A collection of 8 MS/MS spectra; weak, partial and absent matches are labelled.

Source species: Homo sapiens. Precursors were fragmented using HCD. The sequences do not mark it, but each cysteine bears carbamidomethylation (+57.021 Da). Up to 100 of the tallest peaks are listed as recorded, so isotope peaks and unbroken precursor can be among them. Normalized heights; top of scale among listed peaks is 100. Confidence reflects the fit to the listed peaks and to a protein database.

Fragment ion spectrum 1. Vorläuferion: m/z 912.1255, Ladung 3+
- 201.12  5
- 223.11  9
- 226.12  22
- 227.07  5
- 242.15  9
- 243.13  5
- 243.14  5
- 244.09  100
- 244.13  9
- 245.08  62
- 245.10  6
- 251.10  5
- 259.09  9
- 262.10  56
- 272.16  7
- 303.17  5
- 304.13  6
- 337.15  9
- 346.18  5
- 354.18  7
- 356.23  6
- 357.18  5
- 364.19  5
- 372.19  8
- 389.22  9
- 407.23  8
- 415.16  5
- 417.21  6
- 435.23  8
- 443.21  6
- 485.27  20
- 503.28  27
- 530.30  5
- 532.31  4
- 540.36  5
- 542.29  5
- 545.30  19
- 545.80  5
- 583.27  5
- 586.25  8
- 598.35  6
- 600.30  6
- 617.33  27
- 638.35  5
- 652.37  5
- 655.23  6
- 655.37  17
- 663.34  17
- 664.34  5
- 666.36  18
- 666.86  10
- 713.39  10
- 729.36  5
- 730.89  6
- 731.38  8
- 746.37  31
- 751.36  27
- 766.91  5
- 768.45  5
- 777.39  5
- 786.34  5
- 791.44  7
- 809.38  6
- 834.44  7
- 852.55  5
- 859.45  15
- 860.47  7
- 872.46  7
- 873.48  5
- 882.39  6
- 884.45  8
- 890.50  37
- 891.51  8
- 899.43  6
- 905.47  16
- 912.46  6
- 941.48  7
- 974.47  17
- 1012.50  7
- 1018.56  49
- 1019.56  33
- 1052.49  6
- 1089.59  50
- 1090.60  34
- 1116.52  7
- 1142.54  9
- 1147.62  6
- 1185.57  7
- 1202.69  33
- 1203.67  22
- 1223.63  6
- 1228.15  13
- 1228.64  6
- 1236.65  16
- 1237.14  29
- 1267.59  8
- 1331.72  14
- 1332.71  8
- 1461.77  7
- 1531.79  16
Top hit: LASYLDKVQALEEANNDLENKIQD as its M+1 isotope
Est. probability: 80%
Could also be: LASYLDKVQALEEANN(+0.98)DLENKIQD (confidence 5%); none of these (confidence 15%)
From protein: Keratin, type I cytoskeletal 9 (KRT9, P35527)
Explained peaks, assuming the first: 223.11 = int(SY-CO) | 242.15 = int(IQ) | 243.13 = int(LE) | 243.14 = y4-H2O++ | 244.09 = y2-H2O+ | 244.13 = int(DK) | 245.08 = y2-NH3+ | 245.10 = y2-H2O+ iso1 | 251.10 = int(SY) | 259.09 = int(EE) | 262.10 = y2+ | 272.16 = b3+ | 346.18 = int(SYL-H2O) | 354.18 = int(ENK-H2O) | 356.23 = int(KVQ) | 357.18 = y3-H2O+ | 364.19 = int(SYL) | 372.19 = int(ENK) | 407.23 = a4+ | 415.16 = int(ANND) | 417.21 = b4-H2O+ | 435.23 = b4+ | 443.21 = int(ALEE) | 485.27 = y4-H2O+ | 503.28 = y4+ | 530.30 = b5-H2O+ | 545.30 = b10++ | 545.80 = b10++ iso1 | 600.30 = y5-NH3+ | 617.33 = y5+ | 663.34 = b6+ | 664.34 = b6+ iso1 | 666.36 = b12++ | 666.86 = b12++ iso1 | 729.36 = y6-NH3+ | 730.89 = b13++ | 746.37 = y6+ | 791.44 = b7+ | 859.45 = y7+ | 873.48 = b8-NH3+ | 890.50 = b8+ | 891.51 = b8+ iso1 | 974.47 = y8+ | 1018.56 = b9+ | 1019.56 = b9+ iso1 | 1089.59 = b10+ | 1090.60 = b10+ iso1 | 1202.69 = b11+ | 1228.15 = b22-NH3++ | 1228.64 = b22-NH3++ iso1 | 1236.65 = b22++ | 1237.14 = b22++ iso1 | 1331.72 = b12+ | 1531.79 = b14+

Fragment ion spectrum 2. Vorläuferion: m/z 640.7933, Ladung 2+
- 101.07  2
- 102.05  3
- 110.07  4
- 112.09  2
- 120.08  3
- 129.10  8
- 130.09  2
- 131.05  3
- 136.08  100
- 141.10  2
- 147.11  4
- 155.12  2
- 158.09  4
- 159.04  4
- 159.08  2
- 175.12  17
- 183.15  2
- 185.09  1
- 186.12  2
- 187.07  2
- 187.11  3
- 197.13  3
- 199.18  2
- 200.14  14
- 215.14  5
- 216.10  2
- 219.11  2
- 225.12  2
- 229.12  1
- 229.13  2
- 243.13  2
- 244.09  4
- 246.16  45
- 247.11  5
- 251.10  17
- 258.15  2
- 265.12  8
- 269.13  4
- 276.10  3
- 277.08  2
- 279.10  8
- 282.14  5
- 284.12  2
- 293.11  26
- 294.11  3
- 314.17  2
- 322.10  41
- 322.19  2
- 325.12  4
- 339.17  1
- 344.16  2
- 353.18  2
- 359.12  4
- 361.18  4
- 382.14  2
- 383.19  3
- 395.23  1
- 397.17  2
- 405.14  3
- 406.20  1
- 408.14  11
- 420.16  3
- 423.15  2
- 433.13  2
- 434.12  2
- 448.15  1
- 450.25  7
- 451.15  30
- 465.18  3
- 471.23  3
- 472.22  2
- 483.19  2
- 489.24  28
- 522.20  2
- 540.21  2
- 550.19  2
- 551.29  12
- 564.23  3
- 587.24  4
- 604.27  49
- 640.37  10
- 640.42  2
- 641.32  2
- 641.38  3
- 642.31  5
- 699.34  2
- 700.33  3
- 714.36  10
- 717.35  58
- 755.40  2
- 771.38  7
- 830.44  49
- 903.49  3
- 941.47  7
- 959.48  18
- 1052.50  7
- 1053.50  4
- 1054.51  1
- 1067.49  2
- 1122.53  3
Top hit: (+43.01)-DYELIDQDAR
Est. probability: 99%
Could also be: none
PTMs: carbamylation on the N-terminus; Precursor error: +3.1 ppm; Backbone bonds with an ion: 9 of 9; From protein: Annexin A2 (ANXA2, P07355)
Explained peaks: 101.07 = imm(Q) | 102.05 = imm(E) | 112.09 = imm(R-NH3) | 131.05 = a1+ | 136.08 = imm(Y) | 158.09 = y1-NH3+ | 159.04 = b1+ | 159.08 = int(DA-CO) | 175.12 = y1+ | 187.07 = int(DA) | 215.14 = int(EL-CO) | 216.10 = int(DQ-CO) | 225.12 = int(EL-H2O) | 229.12 = int(ID) | 229.13 = y2-NH3+ | 243.13 = int(EL) | 244.09 = int(DQ) | 246.16 = y2+ | 265.12 = int(YE-CO) | 293.11 = int(YE) | 294.11 = a2+ | 322.10 = b2+ | 344.16 = y3-NH3+ | 359.12 = int(DQD) | 361.18 = y3+ | 406.20 = int(YEL) | 423.15 = a3+ | 433.13 = b3-H2O+ | 451.15 = b3+ | 471.23 = y4-H2O+ | 472.22 = y4-NH3+ | 489.24 = y4+ | 564.23 = b4+ | 587.24 = y5-NH3+ | 604.27 = y5+ | 699.34 = y6-H2O+ | 700.33 = y6-NH3+ | 717.35 = y6+ | 830.44 = y7+ | 941.47 = y8-H2O+ | 959.48 = y8+

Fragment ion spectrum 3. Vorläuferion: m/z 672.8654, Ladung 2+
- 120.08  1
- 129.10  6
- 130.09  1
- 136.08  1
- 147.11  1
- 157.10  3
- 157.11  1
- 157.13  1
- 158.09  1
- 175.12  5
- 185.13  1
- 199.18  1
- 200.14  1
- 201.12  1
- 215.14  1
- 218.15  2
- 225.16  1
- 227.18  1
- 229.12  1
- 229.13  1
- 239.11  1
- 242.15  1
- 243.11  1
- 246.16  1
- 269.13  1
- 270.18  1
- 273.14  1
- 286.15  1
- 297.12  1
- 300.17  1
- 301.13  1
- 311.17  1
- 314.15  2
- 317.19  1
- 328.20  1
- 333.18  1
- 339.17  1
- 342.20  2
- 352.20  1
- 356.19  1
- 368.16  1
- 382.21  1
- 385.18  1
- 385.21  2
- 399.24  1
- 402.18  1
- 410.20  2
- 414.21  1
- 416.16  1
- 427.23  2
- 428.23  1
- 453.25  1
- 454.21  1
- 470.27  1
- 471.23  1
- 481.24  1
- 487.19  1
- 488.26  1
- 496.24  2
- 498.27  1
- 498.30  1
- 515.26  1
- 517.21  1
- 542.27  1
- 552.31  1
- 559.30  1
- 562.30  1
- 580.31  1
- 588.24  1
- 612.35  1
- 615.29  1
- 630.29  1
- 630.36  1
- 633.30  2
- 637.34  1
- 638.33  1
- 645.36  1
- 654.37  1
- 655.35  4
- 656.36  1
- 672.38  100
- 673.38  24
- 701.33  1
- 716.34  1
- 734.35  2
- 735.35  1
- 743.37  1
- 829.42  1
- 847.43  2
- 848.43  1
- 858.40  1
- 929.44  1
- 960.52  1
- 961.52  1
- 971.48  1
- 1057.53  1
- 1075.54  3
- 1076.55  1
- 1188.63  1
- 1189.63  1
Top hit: (+43.01)-IIDILTHYDAK
Est. probability: 99%
Could also be: none
PTMs: carbamylation on the N-terminus; Precursor error: +5.7 ppm; Backbone bonds with an ion: 10 of 10; From protein: Phosphatidylinositol 5-phosphate 4-kinase type-2 alpha (PIP4K2A, P48426)
Explained peaks: 129.10 = a1+ | 130.09 = y1-NH3+ | 136.08 = imm(Y) | 147.11 = y1+ | 157.10 = b1+ | 200.14 = y2-H2O+ | 201.12 = y2-NH3+ | 218.15 = y2+ | 270.18 = b2+ | 333.18 = y3+ | 342.20 = int(IDI) | 352.20 = int(LTH) | 385.21 = b3+ | 402.18 = int(THY) | 416.16 = int(HYD) | 487.19 = int(HYDA) | 496.24 = y4+ | 498.30 = b4+ | 515.26 = int(LTHY) | 517.21 = int(THYD) | 615.29 = y5-H2O+ | 633.30 = y5+ | 716.34 = y6-H2O+ | 734.35 = y6+ | 735.35 = y6+ iso1 | 829.42 = y7-H2O+ | 847.43 = y7+ | 848.43 = y7+ iso1 | 960.52 = y8+ | 961.52 = y8+ iso1 | 1057.53 = y9-H2O+ | 1075.54 = y9+ | 1076.55 = y9+ iso1 | 1188.63 = y10+ | 1189.63 = y10+ iso1

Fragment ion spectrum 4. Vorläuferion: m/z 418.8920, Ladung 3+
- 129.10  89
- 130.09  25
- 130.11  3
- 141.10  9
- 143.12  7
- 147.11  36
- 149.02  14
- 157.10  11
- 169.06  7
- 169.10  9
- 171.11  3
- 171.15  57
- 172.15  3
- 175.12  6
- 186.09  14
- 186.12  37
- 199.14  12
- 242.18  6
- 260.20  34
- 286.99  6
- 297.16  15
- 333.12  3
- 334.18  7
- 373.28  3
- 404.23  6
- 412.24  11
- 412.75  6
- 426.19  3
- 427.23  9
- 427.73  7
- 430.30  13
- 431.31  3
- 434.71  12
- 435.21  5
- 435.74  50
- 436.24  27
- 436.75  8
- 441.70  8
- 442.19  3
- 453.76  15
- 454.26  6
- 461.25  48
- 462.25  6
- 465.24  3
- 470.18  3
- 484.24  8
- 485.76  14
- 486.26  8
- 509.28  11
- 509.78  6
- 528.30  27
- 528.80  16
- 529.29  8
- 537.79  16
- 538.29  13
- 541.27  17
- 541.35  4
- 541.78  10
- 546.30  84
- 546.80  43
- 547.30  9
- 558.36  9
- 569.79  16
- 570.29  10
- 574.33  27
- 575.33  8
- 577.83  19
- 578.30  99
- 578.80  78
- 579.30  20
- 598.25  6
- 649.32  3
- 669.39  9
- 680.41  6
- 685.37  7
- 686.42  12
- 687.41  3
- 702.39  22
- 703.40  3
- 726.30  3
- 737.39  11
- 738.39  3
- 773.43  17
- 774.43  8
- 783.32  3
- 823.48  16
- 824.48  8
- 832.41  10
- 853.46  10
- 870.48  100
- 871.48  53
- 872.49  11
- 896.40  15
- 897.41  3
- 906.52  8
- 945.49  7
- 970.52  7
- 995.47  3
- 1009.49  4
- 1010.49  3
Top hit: VGQM(+15.99)HQQGILK
Est. probability: 99%
Could also be: none
PTMs: oxidation on M4; Precursor error: -0.7 ppm; Backbone bonds with an ion: 10 of 10; From protein: CCR4-NOT transcription complex subunit 1 (CNOT1, A5YKK6)
Explained peaks: 129.10 = a2+ | 130.09 = y1-NH3+ | 130.11 = a2+ iso1 | 147.11 = y1+ | 157.10 = b2+ | 242.18 = y2-H2O+ | 260.20 = y2+ | 333.12 = int(GQM(+15.99)) | 373.28 = y3+ | 412.24 = y7++ | 412.75 = y7++ iso1 | 427.23 = int(QQGI) | 430.30 = y4+ | 431.31 = y4+ iso1 | 441.70 = b8++ | 453.76 = y8-CH4SO++ | 454.26 = y8-CH4SO++ iso1 | 470.18 = int(GQM(+15.99)H) | 485.76 = y8++ | 486.26 = y8++ iso1 | 546.30 = y10-CH4SO++ | 546.80 = y10-CH4SO++ iso1 | 547.30 = y10-CH4SO++ iso2 | 558.36 = y5+ | 569.79 = y10-NH3++ | 570.29 = y10-NH3++ iso1 | 578.30 = y10++ | 578.80 = y10++ iso1 | 579.30 = y10++ iso2 | 669.39 = y6-NH3+ | 686.42 = y6+ | 823.48 = y7+ | 824.48 = y7+ iso1 | 906.52 = y8-CH4SO+ | 970.52 = y8+ | 995.47 = b9+
Apparently also in the isolation window: VVGKPAQLGTQR (3+, m/z 418.58): 175.12 = y1+ | 199.14 = b2+ | 404.23 = y3+ | 461.25 = y4+ | 574.33 = y5+ | 680.41 = b7+ | 702.39 = y6+ | 773.43 = y7+ | 870.48 = y8+

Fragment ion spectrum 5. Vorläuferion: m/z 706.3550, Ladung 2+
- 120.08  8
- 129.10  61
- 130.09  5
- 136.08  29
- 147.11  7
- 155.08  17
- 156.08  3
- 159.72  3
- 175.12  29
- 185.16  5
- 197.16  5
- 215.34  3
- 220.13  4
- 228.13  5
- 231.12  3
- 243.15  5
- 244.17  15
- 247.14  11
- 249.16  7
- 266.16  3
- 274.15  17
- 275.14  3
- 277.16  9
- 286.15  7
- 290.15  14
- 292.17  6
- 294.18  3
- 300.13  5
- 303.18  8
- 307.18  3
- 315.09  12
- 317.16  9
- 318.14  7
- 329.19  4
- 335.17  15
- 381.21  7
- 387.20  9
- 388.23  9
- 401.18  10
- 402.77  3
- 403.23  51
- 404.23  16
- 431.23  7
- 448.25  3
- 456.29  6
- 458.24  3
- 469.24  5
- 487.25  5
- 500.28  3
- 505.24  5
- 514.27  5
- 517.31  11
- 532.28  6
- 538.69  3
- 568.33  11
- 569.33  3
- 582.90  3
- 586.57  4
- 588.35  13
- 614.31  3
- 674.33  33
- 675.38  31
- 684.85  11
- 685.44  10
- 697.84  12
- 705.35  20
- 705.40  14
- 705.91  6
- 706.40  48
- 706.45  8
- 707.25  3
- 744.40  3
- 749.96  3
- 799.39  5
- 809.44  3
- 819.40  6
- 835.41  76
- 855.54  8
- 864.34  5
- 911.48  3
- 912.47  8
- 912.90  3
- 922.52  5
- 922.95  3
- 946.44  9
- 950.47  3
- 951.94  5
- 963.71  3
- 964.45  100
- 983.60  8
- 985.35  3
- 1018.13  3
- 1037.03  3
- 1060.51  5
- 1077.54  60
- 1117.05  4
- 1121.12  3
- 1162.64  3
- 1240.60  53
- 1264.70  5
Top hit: (+43.01)-KYLECSALTQR
Est. probability: 99%
Could also be: none
PTMs: carbamylation on the N-terminus; Precursor error: +2.1 ppm; Backbone bonds with an ion: 10 of 10
Explained peaks: 136.08 = imm(Y) | 175.12 = y1+ | 249.16 = int(YL-CO) | 277.16 = int(YL) | 286.15 = y2-NH3+ | 303.18 = y2+ | 307.18 = a2+ | 317.16 = b2-H2O+ | 318.14 = b2-NH3+ | 335.17 = b2+ | 387.20 = y3-NH3+ | 404.23 = y3+ | 431.23 = b3-NH3+ | 448.25 = b3+ | 500.28 = y4-NH3+ | 517.31 = y4+ | 588.35 = y5+ | 675.38 = y6+ | 697.84 = prec-NH3++ | 835.41 = y7+ | 946.44 = y8-H2O+ | 964.45 = y8+ | 1060.51 = y9-NH3+ | 1077.54 = y9+ | 1240.60 = y10+

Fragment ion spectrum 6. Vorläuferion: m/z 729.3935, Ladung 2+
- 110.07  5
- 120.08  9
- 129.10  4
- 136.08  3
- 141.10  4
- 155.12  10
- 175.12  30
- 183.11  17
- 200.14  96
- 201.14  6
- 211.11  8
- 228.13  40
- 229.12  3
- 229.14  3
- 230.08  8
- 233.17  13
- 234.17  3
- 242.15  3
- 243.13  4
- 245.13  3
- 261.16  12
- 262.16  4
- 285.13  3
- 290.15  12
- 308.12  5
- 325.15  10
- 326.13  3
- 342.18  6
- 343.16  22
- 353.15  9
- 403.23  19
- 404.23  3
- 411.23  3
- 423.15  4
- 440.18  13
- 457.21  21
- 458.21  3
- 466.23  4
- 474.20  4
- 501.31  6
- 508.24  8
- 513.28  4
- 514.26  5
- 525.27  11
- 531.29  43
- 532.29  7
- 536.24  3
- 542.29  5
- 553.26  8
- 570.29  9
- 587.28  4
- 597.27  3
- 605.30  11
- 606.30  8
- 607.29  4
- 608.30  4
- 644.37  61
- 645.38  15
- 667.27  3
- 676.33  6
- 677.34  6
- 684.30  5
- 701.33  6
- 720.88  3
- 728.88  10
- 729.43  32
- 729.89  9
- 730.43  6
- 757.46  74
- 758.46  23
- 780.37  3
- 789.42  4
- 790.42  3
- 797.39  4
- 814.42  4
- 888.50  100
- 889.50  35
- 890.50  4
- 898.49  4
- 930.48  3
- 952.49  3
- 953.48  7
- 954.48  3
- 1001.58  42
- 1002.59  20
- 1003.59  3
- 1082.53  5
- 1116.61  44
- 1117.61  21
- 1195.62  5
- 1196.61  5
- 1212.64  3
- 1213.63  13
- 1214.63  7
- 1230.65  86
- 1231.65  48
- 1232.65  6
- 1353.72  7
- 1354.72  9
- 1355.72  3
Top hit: NLNDLMLLQLDR
Est. probability: 99%
Could also be: none
PTMs: none; Precursor error: +1.1 ppm; Backbone bonds with an ion: 10 of 11; From protein: Azurocidin (AZU1, P20160)
Explained peaks: 175.12 = y1+ | 200.14 = a2+ | 201.14 = a2+ iso1 | 211.11 = b2-NH3+ | 228.13 = b2+ | 229.12 = int(DL) | 229.14 = b2+ iso1 | 230.08 = int(ND) | 242.15 = int(LQ) | 245.13 = int(LM) | 290.15 = y2+ | 325.15 = b3-NH3+ | 342.18 = b3+ | 343.16 = int(LND) | 403.23 = y3+ | 404.23 = y3+ iso1 | 440.18 = b4-NH3+ | 457.21 = b4+ | 458.21 = b4+ iso1 | 474.20 = int(NDLM) | 513.28 = y4-H2O+ | 514.26 = y4-NH3+ | 531.29 = y4+ | 532.29 = y4+ iso1 | 542.29 = a5+ | 553.26 = b5-NH3+ | 570.29 = b5+ | 644.37 = y5+ | 645.38 = y5+ iso1 | 684.30 = b6-NH3+ | 701.33 = b6+ | 720.88 = prec-NH3++ | 757.46 = y6+ | 758.46 = y6+ iso1 | 797.39 = b7-NH3+ | 814.42 = b7+ | 888.50 = y7+ | 889.50 = y7+ iso1 | 890.50 = y7+ iso2 | 1001.58 = y8+ | 1002.59 = y8+ iso1 | 1003.59 = y8+ iso2 | 1116.61 = y9+ | 1117.61 = y9+ iso1 | 1212.64 = y10-H2O+ | 1213.63 = y10-NH3+ | 1214.63 = y10-NH3+ iso1 | 1230.65 = y10+ | 1231.65 = y10+ iso1 | 1232.65 = y10+ iso2

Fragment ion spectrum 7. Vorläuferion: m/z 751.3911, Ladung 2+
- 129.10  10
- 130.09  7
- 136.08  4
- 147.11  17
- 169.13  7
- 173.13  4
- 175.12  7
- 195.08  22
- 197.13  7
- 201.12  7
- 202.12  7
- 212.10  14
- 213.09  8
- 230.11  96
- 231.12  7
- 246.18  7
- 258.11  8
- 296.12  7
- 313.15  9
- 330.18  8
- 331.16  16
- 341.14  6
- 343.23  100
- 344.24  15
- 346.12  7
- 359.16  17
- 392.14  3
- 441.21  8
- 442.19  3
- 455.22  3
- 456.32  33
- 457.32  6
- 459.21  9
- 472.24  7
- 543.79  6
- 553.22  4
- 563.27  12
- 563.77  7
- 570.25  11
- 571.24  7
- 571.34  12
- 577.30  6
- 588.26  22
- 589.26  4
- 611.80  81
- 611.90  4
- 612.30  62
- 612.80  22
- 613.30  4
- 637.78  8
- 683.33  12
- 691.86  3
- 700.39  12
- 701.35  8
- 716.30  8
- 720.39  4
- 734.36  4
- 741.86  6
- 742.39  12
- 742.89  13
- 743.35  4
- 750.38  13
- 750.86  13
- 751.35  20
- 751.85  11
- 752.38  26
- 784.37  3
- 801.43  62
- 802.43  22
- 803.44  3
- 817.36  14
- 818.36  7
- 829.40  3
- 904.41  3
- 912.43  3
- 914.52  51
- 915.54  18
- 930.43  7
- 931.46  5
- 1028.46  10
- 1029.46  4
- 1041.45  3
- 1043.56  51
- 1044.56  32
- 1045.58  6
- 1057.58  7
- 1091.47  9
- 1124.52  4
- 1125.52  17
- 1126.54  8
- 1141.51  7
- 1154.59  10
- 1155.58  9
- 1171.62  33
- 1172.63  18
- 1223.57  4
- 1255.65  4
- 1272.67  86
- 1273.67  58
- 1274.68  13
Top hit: TQTQEITEDIPVK
Est. probability: 99%
Could also be: none
PTMs: none; Precursor error: +0.3 ppm; Backbone bonds with an ion: 11 of 12; From protein: Isoleucine--tRNA ligase, cytoplasmic (IARS1, P41252)
Explained peaks: 129.10 = y1-H2O+ | 130.09 = y1-NH3+ | 147.11 = y1+ | 169.13 = int(PV-CO) | 197.13 = int(PV) | 202.12 = a2+ | 212.10 = b2-H2O+ | 213.09 = b2-NH3+ | 230.11 = b2+ | 231.12 = b2+ iso1 | 246.18 = y2+ | 258.11 = int(QE) | 313.15 = b3-H2O+ | 331.16 = b3+ | 341.14 = int(TQE-H2O) | 343.23 = y3+ | 344.24 = y3+ iso1 | 346.12 = int(TED) | 359.16 = int(TQE) | 441.21 = b4-H2O+ | 442.19 = b4-NH3+ | 456.32 = y4+ | 457.32 = y4+ iso1 | 459.21 = int(ITED) | 472.24 = int(TQEI) | 570.25 = b5-H2O+ | 571.24 = b5-NH3+ | 571.34 = y5+ | 577.30 = y10-H2O++ | 588.26 = b5+ | 589.26 = b5+ iso1 | 683.33 = b6-H2O+ | 691.86 = y12-H2O++ | 700.39 = y6+ | 701.35 = b6+ | 742.39 = prec-H2O++ | 742.89 = prec-H2O++ iso1 | 801.43 = y7+ | 802.43 = y7+ iso1 | 803.44 = y7+ iso2 | 914.52 = y8+ | 1028.46 = b9-H2O+ | 1029.46 = b9-H2O+ iso1 | 1043.56 = y9+ | 1044.56 = y9+ iso1 | 1154.59 = y10-NH3+ | 1171.62 = y10+ | 1172.63 = y10+ iso1 | 1255.65 = y11-NH3+ | 1272.67 = y11+ | 1273.67 = y11+ iso1 | 1274.68 = y11+ iso2

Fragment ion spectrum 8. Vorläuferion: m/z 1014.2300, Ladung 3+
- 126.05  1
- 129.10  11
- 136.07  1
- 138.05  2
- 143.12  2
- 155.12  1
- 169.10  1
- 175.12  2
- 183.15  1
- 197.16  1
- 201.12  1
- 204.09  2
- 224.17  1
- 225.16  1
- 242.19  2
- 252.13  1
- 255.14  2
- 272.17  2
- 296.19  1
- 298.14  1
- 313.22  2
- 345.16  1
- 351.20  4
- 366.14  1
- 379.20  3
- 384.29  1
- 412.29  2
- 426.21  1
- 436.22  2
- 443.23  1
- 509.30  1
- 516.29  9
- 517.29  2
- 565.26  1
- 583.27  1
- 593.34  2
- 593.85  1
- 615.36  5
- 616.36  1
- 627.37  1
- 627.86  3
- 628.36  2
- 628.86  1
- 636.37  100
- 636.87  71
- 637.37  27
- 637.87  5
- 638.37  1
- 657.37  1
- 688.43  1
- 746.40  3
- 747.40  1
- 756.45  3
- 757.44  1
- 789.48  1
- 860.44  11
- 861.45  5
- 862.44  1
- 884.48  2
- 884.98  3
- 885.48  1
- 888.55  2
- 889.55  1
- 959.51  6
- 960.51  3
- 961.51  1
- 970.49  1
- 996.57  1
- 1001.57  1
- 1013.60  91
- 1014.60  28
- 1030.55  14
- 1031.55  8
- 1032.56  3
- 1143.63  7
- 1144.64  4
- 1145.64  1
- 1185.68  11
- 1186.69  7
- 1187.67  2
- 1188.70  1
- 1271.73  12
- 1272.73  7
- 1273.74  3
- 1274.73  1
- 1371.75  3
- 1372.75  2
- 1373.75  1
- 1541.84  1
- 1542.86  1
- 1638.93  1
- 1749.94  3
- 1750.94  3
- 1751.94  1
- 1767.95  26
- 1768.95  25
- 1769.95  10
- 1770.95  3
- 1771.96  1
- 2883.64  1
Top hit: VTTSLRFPGQLNADLRKLAVNMVPFPR
Est. probability: 90%
Could also be: none
PTMs: none; Precursor error: -4.0 ppm; Backbone bonds with an ion: 11 of 26
Explained peaks: 175.12 = y1+ | 201.12 = b2+ | 242.19 = int(KL) | 255.14 = y2-NH3+ | 272.17 = y2+ | 313.22 = int(KLA) | 345.16 = int(VNM) | 412.29 = int(KLAV) | 516.29 = y4+ | 517.29 = y4+ iso1 | 615.36 = y5+ | 616.36 = y5+ iso1 | 627.86 = y11-NH3++ | 628.36 = y11-NH3++ iso1 | 628.86 = y11-NH3++ iso2 | 636.37 = y11++ | 636.87 = y11++ iso1 | 637.37 = y11++ iso2 | 637.87 = y11++ iso3 | 746.40 = y6+ | 747.40 = y6+ iso1 | 860.44 = y7+ | 861.45 = y7+ iso1 | 959.51 = y8+ | 960.51 = y8+ iso1 | 961.51 = y8+ iso2 | 1030.55 = y9+ | 1031.55 = y9+ iso1 | 1032.56 = y9+ iso2 | 1143.63 = y10+ | 1144.64 = y10+ iso1 | 1145.64 = y10+ iso2 | 1271.73 = y11+ | 1272.73 = y11+ iso1 | 1273.74 = y11+ iso2 | 1638.93 = y14-NH3+